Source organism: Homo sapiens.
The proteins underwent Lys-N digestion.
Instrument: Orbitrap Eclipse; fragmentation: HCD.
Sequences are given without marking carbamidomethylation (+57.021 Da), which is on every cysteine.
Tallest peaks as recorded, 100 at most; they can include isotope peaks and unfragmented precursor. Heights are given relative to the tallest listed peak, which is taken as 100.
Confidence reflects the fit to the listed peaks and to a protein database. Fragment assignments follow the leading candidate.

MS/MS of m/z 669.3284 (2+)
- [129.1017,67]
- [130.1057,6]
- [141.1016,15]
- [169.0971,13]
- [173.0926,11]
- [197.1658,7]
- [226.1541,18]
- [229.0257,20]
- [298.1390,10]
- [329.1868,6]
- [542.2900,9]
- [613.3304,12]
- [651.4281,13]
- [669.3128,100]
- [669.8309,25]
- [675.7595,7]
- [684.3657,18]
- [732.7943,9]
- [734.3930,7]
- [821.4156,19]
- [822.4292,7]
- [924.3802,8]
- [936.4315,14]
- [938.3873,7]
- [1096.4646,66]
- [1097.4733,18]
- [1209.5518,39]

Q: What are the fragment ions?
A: 173.09 y2 +PG, 329.19 y3 +R, 734.39 y6 +YEI, 821.42 y7 +S, 936.43 y8 +D, 1096.46 y9 +C, 1209.55 y10 +L, 1097.47 y9 13C

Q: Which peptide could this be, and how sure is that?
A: KLCDSYEIRPG
Confidence: very strong

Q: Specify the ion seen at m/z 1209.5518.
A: m/z 1209.5518, ion y10, the last 10 residues (LCDSYEIRPG), charge 1+.

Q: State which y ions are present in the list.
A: y2, y3, y6, y7, y8, y9 and y10.

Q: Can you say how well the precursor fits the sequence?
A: Taking 669.3295 as the calculated m/z, the error equals -1.7 ppm.